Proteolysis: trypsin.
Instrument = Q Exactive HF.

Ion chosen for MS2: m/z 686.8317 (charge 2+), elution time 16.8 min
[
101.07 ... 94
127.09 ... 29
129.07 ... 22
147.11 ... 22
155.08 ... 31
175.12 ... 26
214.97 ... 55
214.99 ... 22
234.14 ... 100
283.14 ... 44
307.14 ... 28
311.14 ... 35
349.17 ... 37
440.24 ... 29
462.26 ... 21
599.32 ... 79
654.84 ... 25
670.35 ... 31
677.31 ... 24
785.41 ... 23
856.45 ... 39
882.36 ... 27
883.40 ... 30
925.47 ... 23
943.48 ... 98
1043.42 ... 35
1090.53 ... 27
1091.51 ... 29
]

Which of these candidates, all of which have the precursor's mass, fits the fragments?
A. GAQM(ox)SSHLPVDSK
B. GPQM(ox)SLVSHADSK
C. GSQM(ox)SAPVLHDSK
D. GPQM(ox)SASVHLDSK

The answer is D, GPQM(ox)SASVHLDSK. Matched fragment ions of the b and y series: 4 for A, 8 for B, 4 for C and 11 for D.

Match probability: 99%
What each peak is:
- y2+, 234.14
- y9+, 943.48
- immonium Q, 101.07
- y5+, 599.32
- b3+, 283.14
- y8+, 856.45
- y3+, 349.17
- b2+, 155.08
- a2+, 127.09
- y10+, 1090.53
- y9-H2O+, 925.47
- y7+, 785.41
- y1+, 147.11
- y4+, 462.26